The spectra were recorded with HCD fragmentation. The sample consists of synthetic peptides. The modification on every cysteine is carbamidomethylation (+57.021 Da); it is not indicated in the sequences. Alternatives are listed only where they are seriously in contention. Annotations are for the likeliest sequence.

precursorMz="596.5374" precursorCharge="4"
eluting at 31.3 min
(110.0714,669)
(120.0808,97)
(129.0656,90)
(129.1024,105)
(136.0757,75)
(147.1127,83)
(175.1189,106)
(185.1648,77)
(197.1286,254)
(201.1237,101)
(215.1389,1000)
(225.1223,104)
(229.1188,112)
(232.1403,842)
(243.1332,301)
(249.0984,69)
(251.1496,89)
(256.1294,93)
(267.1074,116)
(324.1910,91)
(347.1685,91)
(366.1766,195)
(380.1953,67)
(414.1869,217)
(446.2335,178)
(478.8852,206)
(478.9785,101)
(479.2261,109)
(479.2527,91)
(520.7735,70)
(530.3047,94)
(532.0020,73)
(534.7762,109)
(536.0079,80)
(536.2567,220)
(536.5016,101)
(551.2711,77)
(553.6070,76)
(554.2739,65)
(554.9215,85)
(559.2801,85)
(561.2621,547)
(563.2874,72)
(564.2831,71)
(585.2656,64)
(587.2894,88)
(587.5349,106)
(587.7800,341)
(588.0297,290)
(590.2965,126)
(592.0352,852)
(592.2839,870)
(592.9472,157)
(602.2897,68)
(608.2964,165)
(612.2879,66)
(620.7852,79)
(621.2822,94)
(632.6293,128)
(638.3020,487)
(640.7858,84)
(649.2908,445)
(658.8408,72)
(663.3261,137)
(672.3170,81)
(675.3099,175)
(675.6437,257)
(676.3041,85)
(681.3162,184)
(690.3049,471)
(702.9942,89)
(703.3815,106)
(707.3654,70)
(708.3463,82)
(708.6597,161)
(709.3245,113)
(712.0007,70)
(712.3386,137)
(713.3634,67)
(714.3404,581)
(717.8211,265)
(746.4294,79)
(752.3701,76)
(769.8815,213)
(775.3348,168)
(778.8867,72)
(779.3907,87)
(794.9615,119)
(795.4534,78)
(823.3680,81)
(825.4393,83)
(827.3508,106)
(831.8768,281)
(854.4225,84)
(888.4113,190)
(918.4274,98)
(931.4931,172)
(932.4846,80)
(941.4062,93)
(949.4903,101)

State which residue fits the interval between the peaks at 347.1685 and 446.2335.
Observed difference: 99.0650. Matching residue: valine (V). Residue mass: 99.0684.

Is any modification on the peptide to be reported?
Nope.

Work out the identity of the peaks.
y1	175.1189
y2	232.1403
y3	347.1685
y4	446.2335
y5	561.2621
y6	690.3049
y7	827.3508
y7^2	414.1869
y8	941.4062
y10^2	585.2656
y11^2	620.7852
y12^2	649.2908
y13^2	717.8211
y13^3	478.8852
y14^2	775.3348
y15^2	831.8768
y15^3	554.9215
y16^2	888.4113
y17^3	638.3020
y18^3	681.3162
y19^3	714.3404
y19^4	536.0079
b2	243.1332
b5	608.2964
b8	949.4903
b14^2	778.8867
y12-NH3^2	640.7858
y15-NH3^2	823.3680
b2-H2O	225.1223
b3-H2O	324.1910
b5-H2O	590.2965
b6-H2O	703.3815
b8-H2O	931.4931
b9-H2O^2	534.7762
b10-H2O^2	563.2874
b12-H2O^2	663.3261
b14-H2O^2	769.8815
a2	215.1389
precursor-H2O^4	592.0352
precursor-NH3^4	592.2839
internal GA	129.0656
internal VE-CO	201.1237
internal VE	229.1188
internal EH-H2O	249.0984
internal HL	251.1496
internal EH	267.1074
internal VEH	366.1766
internal EHL	380.1953
imm(H)	110.0714
y11^2+i	621.2822
b14^2+i	779.3907

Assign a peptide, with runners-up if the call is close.
EIVEHLLDHGAEVNHEDVDGR
Match confidence: very high, 99%